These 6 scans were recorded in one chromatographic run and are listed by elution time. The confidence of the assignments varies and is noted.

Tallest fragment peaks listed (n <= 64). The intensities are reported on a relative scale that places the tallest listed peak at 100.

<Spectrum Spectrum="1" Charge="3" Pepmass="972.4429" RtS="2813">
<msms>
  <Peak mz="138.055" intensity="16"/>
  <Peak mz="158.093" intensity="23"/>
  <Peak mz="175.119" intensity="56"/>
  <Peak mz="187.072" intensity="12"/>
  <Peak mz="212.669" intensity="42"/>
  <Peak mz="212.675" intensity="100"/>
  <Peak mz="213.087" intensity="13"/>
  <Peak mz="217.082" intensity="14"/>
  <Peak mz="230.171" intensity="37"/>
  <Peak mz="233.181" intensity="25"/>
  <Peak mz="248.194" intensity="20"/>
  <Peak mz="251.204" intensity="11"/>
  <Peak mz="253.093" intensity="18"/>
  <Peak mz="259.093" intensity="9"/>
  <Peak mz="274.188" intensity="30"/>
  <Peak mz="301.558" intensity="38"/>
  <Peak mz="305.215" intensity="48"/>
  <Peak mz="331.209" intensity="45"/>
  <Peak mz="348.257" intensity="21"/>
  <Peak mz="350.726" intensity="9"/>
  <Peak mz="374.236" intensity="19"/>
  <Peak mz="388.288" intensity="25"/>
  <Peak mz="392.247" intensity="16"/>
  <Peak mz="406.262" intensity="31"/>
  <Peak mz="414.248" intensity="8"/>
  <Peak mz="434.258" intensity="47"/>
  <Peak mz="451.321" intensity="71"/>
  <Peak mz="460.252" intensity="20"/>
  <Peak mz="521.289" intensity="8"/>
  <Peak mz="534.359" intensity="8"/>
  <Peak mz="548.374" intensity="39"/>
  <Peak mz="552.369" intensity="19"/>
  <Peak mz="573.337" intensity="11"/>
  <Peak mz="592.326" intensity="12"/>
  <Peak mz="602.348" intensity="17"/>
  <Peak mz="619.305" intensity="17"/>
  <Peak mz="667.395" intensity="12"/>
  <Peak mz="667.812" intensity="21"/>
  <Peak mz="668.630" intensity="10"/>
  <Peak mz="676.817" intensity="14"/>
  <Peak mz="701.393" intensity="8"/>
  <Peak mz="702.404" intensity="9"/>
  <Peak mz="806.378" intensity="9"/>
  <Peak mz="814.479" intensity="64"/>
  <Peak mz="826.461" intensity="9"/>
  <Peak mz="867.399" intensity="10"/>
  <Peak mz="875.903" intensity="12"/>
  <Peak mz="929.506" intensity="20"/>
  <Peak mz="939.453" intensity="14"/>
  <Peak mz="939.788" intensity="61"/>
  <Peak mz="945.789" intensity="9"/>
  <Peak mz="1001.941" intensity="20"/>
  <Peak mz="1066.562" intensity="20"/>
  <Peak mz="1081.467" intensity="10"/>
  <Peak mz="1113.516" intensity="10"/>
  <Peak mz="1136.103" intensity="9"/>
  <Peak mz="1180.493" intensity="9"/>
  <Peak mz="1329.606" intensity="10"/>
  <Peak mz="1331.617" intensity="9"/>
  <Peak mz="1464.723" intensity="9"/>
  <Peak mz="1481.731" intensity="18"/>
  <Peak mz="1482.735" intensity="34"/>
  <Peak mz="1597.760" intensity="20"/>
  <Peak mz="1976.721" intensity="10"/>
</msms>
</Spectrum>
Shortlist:
1. [+304.2071]-TGES[+79.9663]ARSEDDAASGEHDIQIEGVR picked at isotope +2: favoured, 70%
2. [+304.2071]-TGESARS[+79.9663]EDDAASGEHDIQIEGVR picked at isotope +2: outside chance, 25%
The peaks do not settle the modification site.
Explained peaks, taking the likeliest candidate: y1-NH3 (158.093) | y1 (175.119) | y2 (274.188) | intact tag (305.215) | y3 (331.209) | b1 (406.262) | y4 (460.252) | y5 (573.337) | b3 (592.326) | b10-H3PO4^2+ (667.812) | y6 (701.393) | y7 (814.479) | y8 (929.506) | y9 (1066.562) | y14 (1481.731) | y14 M+1 (1482.735)

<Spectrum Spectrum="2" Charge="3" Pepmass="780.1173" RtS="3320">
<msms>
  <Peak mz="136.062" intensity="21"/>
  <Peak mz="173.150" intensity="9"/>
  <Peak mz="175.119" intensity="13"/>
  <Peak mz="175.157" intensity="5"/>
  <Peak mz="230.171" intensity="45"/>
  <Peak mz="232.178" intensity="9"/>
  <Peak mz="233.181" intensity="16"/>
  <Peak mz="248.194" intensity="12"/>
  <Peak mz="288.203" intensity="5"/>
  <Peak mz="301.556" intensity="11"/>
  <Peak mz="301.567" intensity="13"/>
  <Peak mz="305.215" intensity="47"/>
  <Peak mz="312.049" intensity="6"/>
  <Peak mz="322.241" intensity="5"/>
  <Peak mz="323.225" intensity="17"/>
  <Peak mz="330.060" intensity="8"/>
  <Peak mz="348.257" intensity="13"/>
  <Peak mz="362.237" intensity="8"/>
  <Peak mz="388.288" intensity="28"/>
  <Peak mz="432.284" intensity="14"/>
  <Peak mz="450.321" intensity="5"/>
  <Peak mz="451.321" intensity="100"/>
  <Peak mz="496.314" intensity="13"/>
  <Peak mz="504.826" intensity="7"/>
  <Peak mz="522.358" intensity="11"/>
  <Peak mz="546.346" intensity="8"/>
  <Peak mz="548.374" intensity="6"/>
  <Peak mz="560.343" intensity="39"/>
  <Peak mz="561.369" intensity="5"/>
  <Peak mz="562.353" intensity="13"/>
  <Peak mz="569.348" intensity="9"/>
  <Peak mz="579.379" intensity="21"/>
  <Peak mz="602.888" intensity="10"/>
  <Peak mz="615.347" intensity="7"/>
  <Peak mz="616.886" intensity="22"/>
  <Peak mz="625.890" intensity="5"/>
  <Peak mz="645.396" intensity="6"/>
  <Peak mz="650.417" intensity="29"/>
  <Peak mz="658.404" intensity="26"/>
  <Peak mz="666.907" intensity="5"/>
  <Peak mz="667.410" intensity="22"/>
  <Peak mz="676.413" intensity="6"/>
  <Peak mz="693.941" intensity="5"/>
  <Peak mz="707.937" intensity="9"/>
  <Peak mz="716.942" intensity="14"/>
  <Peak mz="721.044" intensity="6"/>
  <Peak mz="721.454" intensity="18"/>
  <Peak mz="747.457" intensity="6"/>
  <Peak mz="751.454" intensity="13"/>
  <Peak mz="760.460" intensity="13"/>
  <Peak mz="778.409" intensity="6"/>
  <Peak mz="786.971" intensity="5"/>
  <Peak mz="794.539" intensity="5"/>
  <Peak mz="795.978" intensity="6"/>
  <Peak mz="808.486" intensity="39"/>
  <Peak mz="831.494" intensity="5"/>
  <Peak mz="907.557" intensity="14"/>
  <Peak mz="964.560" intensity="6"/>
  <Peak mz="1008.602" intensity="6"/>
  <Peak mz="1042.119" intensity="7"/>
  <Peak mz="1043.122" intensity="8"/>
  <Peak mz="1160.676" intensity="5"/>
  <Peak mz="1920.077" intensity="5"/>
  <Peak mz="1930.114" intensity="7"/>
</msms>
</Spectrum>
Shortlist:
1. [+304.2071]-GK[+304.2071]S[+79.9663]QQLTVSAAQK[+304.2071]: secure, 99%
Modified residues: a TMTpro tag on the N-terminus, a TMTpro tag on K2, phosphorylation on S3 and a TMTpro tag on K13
Chemical formula: C80[13C]21H176N21[15N]6O32P
Monoisotopic mass: 2337.3239 Da
Cleavages seen: 9 of 12
Explained peaks: intact tag (305.215) | b1 (362.237) | b3-H3PO4^2+ (432.284) | y1 (451.321) | b4-H3PO4^2+ (496.314) | b5-H3PO4^2+ (560.343) | y2-H2O (561.369) | y2-NH3 (562.353) | y2 (579.379) | b6-H3PO4^2+ (616.886) | y3 (650.417) | b7-H3PO4^2+ (667.410) | b8-H3PO4^2+ (716.942) | y4 (721.454) | precursor-H3PO4^3+ (747.457) | b9-H3PO4^2+ (760.460) | b2 (794.539) | b10-H3PO4^2+ (795.978) | y5 (808.486) | b11-H3PO4^2+ (831.494) | y6 (907.557) | y7 (1008.602)

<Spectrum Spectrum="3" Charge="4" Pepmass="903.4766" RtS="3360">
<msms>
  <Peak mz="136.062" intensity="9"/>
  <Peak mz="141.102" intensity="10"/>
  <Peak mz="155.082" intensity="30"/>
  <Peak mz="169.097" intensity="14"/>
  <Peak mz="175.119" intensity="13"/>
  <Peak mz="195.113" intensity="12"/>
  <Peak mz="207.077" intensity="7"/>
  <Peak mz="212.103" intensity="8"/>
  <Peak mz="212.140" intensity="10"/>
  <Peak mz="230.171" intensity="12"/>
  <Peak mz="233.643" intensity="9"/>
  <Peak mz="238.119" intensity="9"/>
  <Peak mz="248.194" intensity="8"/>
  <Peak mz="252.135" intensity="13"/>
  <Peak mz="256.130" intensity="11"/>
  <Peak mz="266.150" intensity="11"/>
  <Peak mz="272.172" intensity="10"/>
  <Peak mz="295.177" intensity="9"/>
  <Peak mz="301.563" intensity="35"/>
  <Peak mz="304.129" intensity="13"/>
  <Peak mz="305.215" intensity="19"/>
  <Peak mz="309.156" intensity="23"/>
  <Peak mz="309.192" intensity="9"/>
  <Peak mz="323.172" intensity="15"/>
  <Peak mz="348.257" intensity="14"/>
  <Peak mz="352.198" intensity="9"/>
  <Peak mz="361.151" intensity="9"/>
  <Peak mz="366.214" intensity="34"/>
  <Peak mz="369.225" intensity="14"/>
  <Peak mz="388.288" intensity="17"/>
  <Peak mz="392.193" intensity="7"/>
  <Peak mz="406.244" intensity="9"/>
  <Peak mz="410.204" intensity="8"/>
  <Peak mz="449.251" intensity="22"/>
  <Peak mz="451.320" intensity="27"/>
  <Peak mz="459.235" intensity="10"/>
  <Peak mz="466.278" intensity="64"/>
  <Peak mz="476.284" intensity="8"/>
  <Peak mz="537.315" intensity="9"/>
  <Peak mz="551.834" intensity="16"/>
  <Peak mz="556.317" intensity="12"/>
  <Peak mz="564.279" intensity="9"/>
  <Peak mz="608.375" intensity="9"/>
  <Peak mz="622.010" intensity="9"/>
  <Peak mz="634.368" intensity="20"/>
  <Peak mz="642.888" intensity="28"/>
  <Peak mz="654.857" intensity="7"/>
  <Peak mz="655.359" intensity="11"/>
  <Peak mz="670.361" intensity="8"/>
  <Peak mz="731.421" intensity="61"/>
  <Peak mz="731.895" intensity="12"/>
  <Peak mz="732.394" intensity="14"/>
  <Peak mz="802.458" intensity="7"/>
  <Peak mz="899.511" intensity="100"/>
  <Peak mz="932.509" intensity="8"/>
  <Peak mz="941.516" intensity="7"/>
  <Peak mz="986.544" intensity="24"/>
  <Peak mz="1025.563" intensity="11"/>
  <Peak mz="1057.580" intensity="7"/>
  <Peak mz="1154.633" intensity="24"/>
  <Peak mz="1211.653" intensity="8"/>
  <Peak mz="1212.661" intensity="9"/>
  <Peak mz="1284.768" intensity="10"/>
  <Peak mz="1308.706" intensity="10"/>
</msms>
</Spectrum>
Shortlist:
1. [+304.2071]-GGHNK[+304.2071]IS[+79.9663]PSGPGGSGPAPGPGPASPAPPAPPPR picked at isotope +2: probable, 95%
Modified residues: a TMTpro tag on the N-terminus, a TMTpro tag on K5 and phosphorylation on S7
Chemical formula: C144[13C]14H249N42[15N]4O48P
Monoisotopic mass: 3607.8546 Da
Cleavages seen: 19 of 32
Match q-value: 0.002
Explained peaks: internal PA-CO (141.102) | internal GP (155.082) | internal PA (169.097) | y1 (175.119) | internal PP (195.113) | internal GPG (212.103) | y4^2+ (233.643) | internal PAS-H2O (238.119) | internal PGP (252.135) | internal PAS (256.130) | internal PAP (266.150) | y2 (272.172) | intact tag (305.215) | internal PGPG (309.156) | internal GPAP (323.172) | y3-NH3 (352.198) | y7^2+ (366.214) | y3 (369.225) | internal PGPAS (410.204) | y4-NH3 (449.251) | y4 (466.278) | y5 (537.315) | b5^2+ (551.834) | b3 (556.317) | b6^2+ (608.375) | y6 (634.368) | b7-H3PO4^2+ (642.888) | y14^2+ (654.857) | y14^2+ M+1 (655.359) | b4 (670.361) | y7 (731.421) | y16^2+ (731.895) | y16^2+ M+1 (732.394) | y8 (802.458) | y9 (899.511) | y10 (986.544) | y11 (1057.580) | y12 (1154.633) | y13 (1211.653) | y13 M+1 (1212.661) | b7-H3PO4 (1284.768) | y14 (1308.706)

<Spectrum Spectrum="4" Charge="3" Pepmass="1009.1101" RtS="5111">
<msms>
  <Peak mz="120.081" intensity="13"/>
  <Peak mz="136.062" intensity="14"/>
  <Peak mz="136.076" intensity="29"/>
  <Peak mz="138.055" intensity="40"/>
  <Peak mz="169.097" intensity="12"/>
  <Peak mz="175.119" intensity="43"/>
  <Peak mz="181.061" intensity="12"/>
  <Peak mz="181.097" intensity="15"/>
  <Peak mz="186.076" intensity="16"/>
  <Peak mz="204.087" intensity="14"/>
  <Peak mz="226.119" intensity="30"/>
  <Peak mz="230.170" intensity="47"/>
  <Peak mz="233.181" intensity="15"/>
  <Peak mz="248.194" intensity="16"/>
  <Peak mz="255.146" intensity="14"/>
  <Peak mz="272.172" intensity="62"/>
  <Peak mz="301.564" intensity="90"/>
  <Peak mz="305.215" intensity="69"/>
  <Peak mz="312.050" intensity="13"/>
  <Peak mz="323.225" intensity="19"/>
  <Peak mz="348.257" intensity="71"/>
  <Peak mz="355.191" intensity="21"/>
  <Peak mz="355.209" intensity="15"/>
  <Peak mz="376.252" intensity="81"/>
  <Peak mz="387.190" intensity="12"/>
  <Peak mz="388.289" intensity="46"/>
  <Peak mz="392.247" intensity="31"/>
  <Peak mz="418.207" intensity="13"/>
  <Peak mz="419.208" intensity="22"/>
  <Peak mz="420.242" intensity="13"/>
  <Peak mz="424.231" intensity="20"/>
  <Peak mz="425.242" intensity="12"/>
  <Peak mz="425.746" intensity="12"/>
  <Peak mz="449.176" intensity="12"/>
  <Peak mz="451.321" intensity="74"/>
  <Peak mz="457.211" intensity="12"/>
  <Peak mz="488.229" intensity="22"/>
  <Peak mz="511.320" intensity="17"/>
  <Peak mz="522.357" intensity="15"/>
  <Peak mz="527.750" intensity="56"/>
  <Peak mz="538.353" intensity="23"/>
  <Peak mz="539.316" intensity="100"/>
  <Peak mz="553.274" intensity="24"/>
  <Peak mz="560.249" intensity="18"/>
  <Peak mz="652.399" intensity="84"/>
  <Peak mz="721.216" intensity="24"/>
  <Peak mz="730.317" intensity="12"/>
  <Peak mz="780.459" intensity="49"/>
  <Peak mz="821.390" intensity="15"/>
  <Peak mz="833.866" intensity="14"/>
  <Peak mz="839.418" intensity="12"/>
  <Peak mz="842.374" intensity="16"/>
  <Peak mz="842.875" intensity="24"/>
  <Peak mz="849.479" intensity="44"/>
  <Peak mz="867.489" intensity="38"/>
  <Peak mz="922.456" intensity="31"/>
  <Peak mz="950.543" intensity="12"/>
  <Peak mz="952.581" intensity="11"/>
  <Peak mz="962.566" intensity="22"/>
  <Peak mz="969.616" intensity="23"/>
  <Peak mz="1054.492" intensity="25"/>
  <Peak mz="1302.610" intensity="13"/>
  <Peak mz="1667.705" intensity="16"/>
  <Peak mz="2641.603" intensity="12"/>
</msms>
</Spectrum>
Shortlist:
1. [+304.2071]-AYLQSIT[+79.9663]PQGYSDSEERES[+79.9663]M[+15.9949]PR picked at isotope +1: uncertain, 50%
2. [+304.2071]-AYLQSITPQGYSDS[+79.9663]EERES[+79.9663]M[+15.9949]PR picked at isotope +1: outside chance, 10%
3. [+304.2071]-AYLQSITPQGYS[+79.9663]DSEERES[+79.9663]M[+15.9949]PR picked at isotope +1: outside chance, 10%
4. [+304.2071]-AYLQSITPQGY[+79.9663]SDSEERES[+79.9663]M[+15.9949]PR picked at isotope +1: outside chance, 5%
The peaks do not settle the modification site.
Explained peaks, taking the likeliest candidate: immonium Y (136.076) | y1 (175.119) | y2-NH3 (255.146) | y2 (272.172) | intact tag (305.215) | a1 (348.257) | y3-CH4SO (355.209) | b1 (376.252) | y6-H3PO4^2+ (387.190) | y3 (419.208) | y4-H3PO4 (488.229) | a2 (511.320) | b2 (539.316) | b3 (652.399) | b4 (780.459) | b5-H2O (849.479) | b5 (867.489) | b6-H2O (962.566)

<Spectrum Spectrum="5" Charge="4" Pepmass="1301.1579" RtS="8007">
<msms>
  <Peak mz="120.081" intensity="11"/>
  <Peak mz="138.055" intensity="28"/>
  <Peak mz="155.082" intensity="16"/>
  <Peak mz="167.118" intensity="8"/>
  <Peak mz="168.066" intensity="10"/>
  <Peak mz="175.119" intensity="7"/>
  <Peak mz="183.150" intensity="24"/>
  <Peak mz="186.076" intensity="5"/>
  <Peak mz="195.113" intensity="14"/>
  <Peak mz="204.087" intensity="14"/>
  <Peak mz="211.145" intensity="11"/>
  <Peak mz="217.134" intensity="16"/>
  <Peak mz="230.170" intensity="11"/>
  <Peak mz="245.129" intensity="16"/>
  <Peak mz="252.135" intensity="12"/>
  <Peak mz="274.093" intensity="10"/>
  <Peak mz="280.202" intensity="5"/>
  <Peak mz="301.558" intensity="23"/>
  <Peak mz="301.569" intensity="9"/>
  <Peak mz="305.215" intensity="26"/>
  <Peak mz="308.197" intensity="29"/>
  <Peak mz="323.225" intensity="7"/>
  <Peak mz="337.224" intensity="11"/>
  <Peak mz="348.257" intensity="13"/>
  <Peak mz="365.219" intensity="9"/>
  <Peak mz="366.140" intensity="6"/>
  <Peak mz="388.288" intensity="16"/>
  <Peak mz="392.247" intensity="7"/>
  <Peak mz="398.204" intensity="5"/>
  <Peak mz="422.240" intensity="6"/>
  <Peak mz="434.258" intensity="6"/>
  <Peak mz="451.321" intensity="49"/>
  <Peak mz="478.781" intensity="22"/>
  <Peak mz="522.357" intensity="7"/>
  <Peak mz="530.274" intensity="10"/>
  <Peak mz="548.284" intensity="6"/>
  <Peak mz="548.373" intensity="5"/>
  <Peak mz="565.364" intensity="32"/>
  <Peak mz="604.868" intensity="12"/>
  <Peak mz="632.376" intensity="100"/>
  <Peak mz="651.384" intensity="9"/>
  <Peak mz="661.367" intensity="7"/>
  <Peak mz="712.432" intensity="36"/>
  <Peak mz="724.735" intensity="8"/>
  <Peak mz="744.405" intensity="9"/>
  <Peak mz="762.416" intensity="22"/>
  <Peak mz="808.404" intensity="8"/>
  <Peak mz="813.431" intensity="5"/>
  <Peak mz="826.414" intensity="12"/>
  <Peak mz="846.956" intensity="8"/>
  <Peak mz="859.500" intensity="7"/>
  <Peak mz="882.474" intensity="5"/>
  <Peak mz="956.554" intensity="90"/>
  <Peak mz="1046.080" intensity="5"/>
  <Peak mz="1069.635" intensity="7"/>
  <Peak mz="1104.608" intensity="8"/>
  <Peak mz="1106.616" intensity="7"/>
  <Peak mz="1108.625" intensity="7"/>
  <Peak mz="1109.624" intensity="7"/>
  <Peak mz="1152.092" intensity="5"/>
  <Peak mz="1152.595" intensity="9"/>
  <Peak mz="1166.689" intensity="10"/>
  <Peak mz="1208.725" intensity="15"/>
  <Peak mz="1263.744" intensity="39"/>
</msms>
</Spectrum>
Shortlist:
1. [+304.2071]-SQQQK[+304.2071]PEEEAVSS[+79.9663]SQS[+79.9663]PTATEIPGPLGSGLM[+15.9949]PPLPFFNK[+304.2071] picked at isotope +2: outside chance, 10%
2. [+304.2071]-SQQQK[+304.2071]PEEEAVSSS[+79.9663]QS[+79.9663]PTATEIPGPLGSGLM[+15.9949]PPLPFFNK[+304.2071] picked at isotope +2: outside chance, 10%
3. [+304.2071]-SQQQK[+304.2071]PEEEAVS[+79.9663]SSQS[+79.9663]PTATEIPGPLGSGLM[+15.9949]PPLPFFNK[+304.2071] picked at isotope +2: outside chance, 10%
4. [+304.2071]-SQQQK[+304.2071]PEEEAVSSSQS[+79.9663]PTATEIPGPLGS[+79.9663]GLM[+15.9949]PPLPFFNK[+304.2071] picked at isotope +2: outside chance, 10%
The peaks do not settle the modification site.
Explained peaks, taking the likeliest candidate: immonium F (120.081) | internal PG (155.082) | internal PP-CO (167.118) | internal IP-CO (183.150) | internal PP (195.113) | internal IP (211.145) | internal PF-CO (217.134) | internal PF (245.129) | internal PGP (252.135) | intact tag (305.215) | internal PPL (308.197) | internal IPGP (365.219) | b1 (392.247) | internal PGPLG (422.240) | y1 (451.321) | y5^2+ (478.781) | y2 (565.364) | b5^2+ (604.868) | y8^2+ (632.376) | y3 (712.432) | b9^2+ (846.956) | y4 (859.500) | b10^2+ (882.474) | y5 (956.554) | y6 (1069.635) | y7 (1166.689) | b5 (1208.725) | y8 (1263.744)

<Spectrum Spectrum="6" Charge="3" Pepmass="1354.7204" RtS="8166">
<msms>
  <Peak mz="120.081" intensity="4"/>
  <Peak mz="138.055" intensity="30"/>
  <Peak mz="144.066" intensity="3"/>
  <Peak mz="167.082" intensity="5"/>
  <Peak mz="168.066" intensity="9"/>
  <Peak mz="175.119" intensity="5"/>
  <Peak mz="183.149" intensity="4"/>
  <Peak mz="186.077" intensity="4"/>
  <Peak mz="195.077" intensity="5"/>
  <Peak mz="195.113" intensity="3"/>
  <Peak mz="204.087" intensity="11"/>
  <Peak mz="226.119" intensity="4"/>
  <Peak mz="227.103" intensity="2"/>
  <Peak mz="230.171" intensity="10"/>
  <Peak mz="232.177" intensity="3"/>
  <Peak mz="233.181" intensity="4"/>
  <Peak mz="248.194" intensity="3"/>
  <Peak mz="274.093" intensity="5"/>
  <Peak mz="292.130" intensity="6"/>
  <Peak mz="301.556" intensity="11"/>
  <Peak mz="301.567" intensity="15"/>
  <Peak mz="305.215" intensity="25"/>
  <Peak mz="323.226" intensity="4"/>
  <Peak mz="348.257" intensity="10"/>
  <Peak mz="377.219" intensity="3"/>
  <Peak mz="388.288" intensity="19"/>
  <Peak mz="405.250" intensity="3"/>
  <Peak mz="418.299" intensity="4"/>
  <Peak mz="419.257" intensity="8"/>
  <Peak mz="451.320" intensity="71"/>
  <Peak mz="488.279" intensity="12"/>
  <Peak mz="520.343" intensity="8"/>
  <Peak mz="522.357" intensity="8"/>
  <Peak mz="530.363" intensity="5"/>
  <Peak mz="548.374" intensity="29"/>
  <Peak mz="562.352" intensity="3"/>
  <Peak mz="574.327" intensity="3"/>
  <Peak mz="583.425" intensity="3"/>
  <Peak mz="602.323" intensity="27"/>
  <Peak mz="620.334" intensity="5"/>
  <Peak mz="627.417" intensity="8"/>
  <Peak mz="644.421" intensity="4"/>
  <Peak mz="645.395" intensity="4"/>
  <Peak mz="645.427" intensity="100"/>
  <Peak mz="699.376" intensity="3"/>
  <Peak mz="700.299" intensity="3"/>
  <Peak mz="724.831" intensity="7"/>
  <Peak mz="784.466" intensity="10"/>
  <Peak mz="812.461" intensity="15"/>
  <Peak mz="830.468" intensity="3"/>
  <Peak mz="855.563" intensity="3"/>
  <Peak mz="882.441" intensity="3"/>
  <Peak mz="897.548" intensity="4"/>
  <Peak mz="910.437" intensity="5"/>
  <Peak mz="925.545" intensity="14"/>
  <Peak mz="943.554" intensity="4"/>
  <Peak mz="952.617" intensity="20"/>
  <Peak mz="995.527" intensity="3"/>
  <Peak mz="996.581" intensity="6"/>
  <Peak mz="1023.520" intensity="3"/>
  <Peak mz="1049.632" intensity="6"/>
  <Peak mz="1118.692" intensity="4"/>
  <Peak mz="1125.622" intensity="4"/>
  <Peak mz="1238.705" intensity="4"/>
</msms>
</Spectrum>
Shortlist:
1. [+304.2071]-NS[+79.9663]NPIIAELSQAMNSGTVLSK[+304.2071]PS[+79.9663]PPLPPK[+304.2071] picked at isotope +2: favoured, 75%
2. [+304.2071]-NS[+79.9663]NPIIAELSQAMNSGTVLS[+79.9663]K[+304.2071]PSPPLPPK[+304.2071] picked at isotope +2: outside chance, 5%
The peaks do not settle the modification site.
Explained peaks, taking the likeliest candidate: internal PP (195.113) | intact tag (305.215) | internal PPLP (405.250) | b1 (419.257) | y1 (451.320) | b2-H3PO4 (488.279) | internal SK[+304.2071] (520.343) | y2-H2O (530.363) | y2 (548.374) | b3-H3PO4 (602.323) | y3-H2O (627.417) | y3 (645.427) | b4-H3PO4 (699.376) | b3 (700.299) | b5-H3PO4 (812.461) | y5 (855.563) | a5 (882.441) | b5 (910.437) | b6-H3PO4 (925.545) | y6 (952.617) | a6 (995.527) | b7-H3PO4 (996.581) | b6 (1023.520) | y8-H3PO4 (1118.692) | b8-H3PO4 (1125.622) | b9-H3PO4 (1238.705)

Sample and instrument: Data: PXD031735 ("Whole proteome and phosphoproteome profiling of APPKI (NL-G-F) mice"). The origin of the sample is Mus musculus. Brain proteome and phosphoproteome of APP knock-in (NL-G-F) mice were profiled with TMT labelling and compared with wild type controls to understand molecular changes in amyloid pathology. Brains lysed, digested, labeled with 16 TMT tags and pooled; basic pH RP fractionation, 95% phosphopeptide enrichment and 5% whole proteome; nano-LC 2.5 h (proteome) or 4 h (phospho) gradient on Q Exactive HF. Sample conditions: material: brain. The enzyme used for digestion was trypsin. Measured on Q Exactive HF (HCD).